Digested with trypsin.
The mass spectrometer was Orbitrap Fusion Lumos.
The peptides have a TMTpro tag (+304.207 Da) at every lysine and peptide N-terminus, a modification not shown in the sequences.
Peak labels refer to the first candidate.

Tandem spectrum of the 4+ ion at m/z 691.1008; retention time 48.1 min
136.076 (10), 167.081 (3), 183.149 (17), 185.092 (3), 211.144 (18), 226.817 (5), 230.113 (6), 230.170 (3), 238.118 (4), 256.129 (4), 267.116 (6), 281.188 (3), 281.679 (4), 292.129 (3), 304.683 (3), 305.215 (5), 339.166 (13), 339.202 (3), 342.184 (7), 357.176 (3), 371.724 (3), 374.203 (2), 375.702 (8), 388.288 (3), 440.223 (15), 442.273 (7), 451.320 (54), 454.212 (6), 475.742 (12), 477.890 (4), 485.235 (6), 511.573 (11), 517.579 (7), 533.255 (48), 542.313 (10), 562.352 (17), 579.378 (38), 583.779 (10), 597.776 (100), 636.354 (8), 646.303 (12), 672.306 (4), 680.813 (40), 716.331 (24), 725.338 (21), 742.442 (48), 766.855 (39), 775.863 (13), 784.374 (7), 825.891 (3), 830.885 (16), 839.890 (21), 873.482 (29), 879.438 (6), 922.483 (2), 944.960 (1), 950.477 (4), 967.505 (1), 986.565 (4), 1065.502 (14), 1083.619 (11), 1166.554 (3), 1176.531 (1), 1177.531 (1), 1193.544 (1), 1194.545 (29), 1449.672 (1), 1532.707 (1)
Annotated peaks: 451.320: y1 +K, 579.378: y2 +Q, 742.442: y3 +Y, 371.724: y3 2+, 873.482: y4 +M, 986.565: y5 +L, 1083.619: y6 +P, 542.313: y6 2+, 442.273: b1 +H, 636.354: b3 +GH, 375.702: b4 2+ +N, 879.438: b5 +E, 440.223: b5 2+, 950.477: b6 +A, 475.742: b6 2+, 1065.502: b7 +D, 533.255: b7 2+, 1194.545: b8 +E, 597.776: b8 2+, 646.303: b9 2+ +P, 1449.672: b11 +SA, 725.338: b11 2+, 775.863: b12 2+ +T, 517.579: b12 3+, 839.890: b13 2+ +Q, 944.960: b15 2+ +PL, 562.352: y2-NH3, 281.679: y2-NH3 2+, 1176.531: b8-H2O, 680.813: b10-H2O 2+, 716.331: b11-H2O 2+, 1532.707: b12-H2O, 766.855: b12-H2O 2+, 830.885: b13-H2O 2+, 922.483: a6, 1166.554: a8, 167.081: internal PS-H2O, 183.149: internal PL-CO, 185.092: internal PS, 211.144: internal PL, 230.113: internal TQ, 238.118: internal PSA-H2O, 256.129: internal PSA, 292.129: internal YQ, 339.202: internal QPL, 342.184: internal PLM, 357.176: internal PSAT, 485.235: internal PSATQ, 136.076: imm(Y), 305.215: whole tag, 1177.531: b8-H2O isotope
Hits:
* HGHNEADEPSATQPLMYQK: 0.99
Mods: only the fixed ones | Chemical formula: C107[13C]14H187N29[15N]4O38S | Bond coverage: 16 of 18 | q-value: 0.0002 | Stretches of unproven order: G2-H3, S10-A11